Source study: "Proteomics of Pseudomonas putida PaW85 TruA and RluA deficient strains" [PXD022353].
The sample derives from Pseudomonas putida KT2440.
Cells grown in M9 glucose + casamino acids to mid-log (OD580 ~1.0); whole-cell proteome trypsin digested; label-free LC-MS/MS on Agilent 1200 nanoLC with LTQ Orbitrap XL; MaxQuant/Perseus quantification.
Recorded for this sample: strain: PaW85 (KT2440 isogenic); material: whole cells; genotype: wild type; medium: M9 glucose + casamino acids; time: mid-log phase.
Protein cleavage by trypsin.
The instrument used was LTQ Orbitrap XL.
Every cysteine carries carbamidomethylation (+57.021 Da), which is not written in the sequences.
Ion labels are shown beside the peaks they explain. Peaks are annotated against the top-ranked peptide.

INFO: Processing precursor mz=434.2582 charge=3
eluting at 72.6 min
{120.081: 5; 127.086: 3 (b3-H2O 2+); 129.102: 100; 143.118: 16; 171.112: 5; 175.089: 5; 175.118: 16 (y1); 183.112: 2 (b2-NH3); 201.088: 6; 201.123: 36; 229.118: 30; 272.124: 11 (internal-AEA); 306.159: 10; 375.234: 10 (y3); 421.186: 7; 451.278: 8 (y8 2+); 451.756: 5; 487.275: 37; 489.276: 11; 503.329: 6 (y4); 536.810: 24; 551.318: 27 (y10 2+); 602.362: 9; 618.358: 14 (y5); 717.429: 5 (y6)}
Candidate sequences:
1. AKAEALVDKLSR (almost certain)
Matched intensity: 25%; Cleavages seen: 7 of 11; Species: Pseudomonas putida; Order not fixed by the main ion series: A1-K2, A3-E4, A5-L6, L10-S11